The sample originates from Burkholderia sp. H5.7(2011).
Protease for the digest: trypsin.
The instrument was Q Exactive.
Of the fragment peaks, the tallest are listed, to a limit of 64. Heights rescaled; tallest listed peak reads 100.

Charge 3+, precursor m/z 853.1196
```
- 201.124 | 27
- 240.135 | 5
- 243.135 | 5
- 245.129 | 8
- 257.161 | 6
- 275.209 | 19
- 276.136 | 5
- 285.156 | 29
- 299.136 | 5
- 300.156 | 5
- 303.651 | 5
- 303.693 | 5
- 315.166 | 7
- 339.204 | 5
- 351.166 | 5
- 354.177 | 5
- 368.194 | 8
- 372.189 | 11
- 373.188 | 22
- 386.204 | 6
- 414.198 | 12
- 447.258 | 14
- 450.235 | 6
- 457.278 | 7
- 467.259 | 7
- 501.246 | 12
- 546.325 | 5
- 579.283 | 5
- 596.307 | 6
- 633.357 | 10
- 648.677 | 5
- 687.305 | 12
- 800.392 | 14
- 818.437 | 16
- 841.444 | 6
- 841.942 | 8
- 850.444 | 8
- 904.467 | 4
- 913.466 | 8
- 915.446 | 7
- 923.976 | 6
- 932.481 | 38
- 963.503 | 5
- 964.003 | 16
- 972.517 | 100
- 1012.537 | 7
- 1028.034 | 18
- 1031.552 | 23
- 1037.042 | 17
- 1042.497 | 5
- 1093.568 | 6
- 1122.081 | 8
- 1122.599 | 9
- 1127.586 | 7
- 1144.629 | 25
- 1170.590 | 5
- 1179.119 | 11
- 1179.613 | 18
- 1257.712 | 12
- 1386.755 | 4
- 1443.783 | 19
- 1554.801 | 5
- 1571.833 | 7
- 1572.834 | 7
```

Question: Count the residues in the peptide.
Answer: Peptide length = 24 residues.

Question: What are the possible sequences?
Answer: TVNGLEPFQQGEILVNGQSVGDKK
Match confidence: high

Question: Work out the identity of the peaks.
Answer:
mz,ion
201.124,b2
243.135,internal LE
245.129,internal PF
275.209,y2
276.136,internal FQ
285.156,internal NGL
300.156,internal GLE
315.166,b3
354.177,b4-H2O
372.189,b4
373.188,internal PFQ
414.198,internal NGLE
447.258,y4
467.259,b5-H2O
501.246,internal PFQQ
546.325,y5
596.307,b6-H2O
633.357,y6
818.437,y8
841.444,y16-H2O++
841.942,y16-NH3++
850.444,y16++
915.446,y9-NH3
923.976,y17++
932.481,y9
963.503,y18-H2O++
964.003,y18-NH3++
972.517,y18++
1028.034,y19-H2O++
1031.552,y10
1037.042,y19++
1093.568,y20++
1122.081,y21++
1144.629,y11
1170.590,y22-NH3++
1179.119,y22++
1179.613,y22++ isotope
1257.712,y12
1386.755,y13
1443.783,y14
1554.801,y15-NH3
1571.833,y15
1572.834,y15 isotope

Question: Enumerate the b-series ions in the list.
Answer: b2, b3 and b4.

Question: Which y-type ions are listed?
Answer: y2, y4, y5, y6, y8, y9, y10, y11, y12, y13, y14, y15, y16, y17, y18, y19, y20, y21 and y22.

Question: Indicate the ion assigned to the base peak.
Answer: m/z 972.517 = y18++; the last 18 residues (PFQQGEILVNGQSVGDKK), charge 2+.